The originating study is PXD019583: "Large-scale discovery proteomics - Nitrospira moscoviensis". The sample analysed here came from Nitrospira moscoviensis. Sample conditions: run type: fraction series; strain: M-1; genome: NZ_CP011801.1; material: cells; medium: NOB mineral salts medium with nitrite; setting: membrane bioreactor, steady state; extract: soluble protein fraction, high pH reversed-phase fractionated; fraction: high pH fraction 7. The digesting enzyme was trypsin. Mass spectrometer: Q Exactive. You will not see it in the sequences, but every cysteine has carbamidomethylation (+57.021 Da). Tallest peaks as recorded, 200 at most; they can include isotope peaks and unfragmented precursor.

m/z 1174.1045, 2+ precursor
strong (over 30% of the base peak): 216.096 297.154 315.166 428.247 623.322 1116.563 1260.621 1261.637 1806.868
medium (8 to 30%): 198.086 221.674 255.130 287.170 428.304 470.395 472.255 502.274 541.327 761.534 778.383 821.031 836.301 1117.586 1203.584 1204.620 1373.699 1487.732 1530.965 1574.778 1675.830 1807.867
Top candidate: NTVLIMTSNIGSPQIFEAQQR 0.99
Modifications: none
Chemical formula: C101H167N29O33S
Precursor mass error: -2.4 ppm
Backbone bonds with an ion: 13 of 20
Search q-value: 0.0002
Protein: Chaperone protein ClpB (clpB, A0A0K2GCG7)
Ion assignments: b2-H2O 198.086, b2 216.096, a3 287.170, b3-H2O 297.154, b3 315.166, b4 428.247, y4 502.274, b5 541.327, y6 778.383, y9 1116.563, y10 1203.584, y11 1260.621, y12 1373.699, y13 1487.732, y14 1574.778, y15 1675.830, y16 1806.868, y16+i 1807.867